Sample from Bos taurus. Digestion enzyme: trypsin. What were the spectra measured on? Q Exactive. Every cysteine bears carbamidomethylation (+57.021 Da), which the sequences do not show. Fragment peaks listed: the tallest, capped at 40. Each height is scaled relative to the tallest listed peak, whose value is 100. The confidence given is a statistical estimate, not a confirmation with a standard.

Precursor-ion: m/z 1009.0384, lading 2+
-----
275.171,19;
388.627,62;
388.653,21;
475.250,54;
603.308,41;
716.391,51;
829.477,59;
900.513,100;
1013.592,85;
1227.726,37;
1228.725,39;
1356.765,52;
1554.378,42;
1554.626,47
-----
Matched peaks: 275.17 = y(3) +GAK, 475.25 = y(5) +AE, 603.31 = y(6) +Q, 716.39 = y(7) +L, 829.48 = y(8) +L, 900.51 = y(9) +A, 1013.59 = y(10) +L, 1227.73 = y(12) +TL, 1356.77 = y(13) +E, 1228.73 = y(12) M+1
Suggested sequence: QSSSASLETLLALLQAEGAK, probability 90%
PTMs: none | Molecular formula: C86H149N23O32 | Mass error: -5.8 ppm | Share of listed intensity explained: 76% | Residues the ladder does not order: Q1-L7, T9-L10, A16-E17, G18-K20